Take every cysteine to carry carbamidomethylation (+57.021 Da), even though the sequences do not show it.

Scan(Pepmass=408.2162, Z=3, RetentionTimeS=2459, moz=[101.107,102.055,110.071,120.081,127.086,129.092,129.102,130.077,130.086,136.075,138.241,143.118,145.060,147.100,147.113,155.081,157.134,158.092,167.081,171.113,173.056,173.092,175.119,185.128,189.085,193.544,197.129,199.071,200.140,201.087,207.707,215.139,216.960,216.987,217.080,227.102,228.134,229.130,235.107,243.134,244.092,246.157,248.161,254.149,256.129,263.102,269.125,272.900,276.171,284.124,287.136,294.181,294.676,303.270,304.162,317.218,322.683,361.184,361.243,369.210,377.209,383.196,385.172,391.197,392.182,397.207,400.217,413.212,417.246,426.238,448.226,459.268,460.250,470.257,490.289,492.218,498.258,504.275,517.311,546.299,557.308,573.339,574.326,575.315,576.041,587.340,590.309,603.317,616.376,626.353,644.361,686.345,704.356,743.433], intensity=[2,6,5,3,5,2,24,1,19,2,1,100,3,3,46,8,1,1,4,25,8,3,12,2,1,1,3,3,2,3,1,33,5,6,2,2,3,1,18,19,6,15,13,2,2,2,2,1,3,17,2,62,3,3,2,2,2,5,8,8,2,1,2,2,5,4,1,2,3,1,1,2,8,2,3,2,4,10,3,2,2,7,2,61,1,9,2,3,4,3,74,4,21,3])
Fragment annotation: 175.119 is y1, 304.162 is y2, 417.246 is y3, 504.275 is y4, 575.315 is y5, 426.238 is y7++, 243.134 is b2, 158.092 is y1-NH3, 287.136 is y2-NH3, 400.217 is y3-NH3, 557.308 is y5-H2O, 215.139 is a2, 102.055 is imm E, 136.075 is imm Y
Peptide call: IEELYASLER [0.99]
Elemental formula: C54H87N13O19
Monoisotopic mass: 1221.6241 Da
Backbone bonds with an ion: 7 of 9
From protein: Bridge-like lipid transfer protein family member 2 (BLTP2, Q14667)
Residues: 931-940
Protein's organism: Homo sapiens
Order taken from the database: I1-E2, L4-Y5
Likely co-fragmented peptide: AVGPEITK (2+), giving 147.113 is y1, 171.113 is b2, 228.134 is b3, 248.161 is y2, 361.243 is y3, 490.289 is y4, 587.340 is y5, 644.361 is y6, 743.433 is y7

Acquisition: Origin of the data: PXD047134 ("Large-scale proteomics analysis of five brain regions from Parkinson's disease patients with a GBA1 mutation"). The sample was taken from Homo sapiens. The sample: material: brain tissue; clinical group: idiopathic Parkinson's disease. Digestion enzyme: trypsin. Fragmentation was carried out by HCD, with Q Exactive HF as the instrument.